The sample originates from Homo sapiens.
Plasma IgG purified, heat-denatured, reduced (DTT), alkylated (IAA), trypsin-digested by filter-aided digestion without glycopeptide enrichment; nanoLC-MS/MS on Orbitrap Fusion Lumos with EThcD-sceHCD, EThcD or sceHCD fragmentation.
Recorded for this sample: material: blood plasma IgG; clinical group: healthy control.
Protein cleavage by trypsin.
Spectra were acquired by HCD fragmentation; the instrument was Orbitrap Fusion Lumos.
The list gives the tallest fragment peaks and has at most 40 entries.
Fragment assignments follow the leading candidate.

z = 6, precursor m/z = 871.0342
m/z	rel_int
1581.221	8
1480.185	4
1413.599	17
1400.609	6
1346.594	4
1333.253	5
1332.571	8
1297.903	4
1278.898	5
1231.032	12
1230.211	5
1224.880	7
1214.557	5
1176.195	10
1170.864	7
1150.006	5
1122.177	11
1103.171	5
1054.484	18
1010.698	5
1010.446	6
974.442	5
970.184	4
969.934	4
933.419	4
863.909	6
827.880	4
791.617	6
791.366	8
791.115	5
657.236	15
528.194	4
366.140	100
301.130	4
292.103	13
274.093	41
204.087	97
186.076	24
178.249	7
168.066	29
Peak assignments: no ion series assigned
Top candidate: no reliable match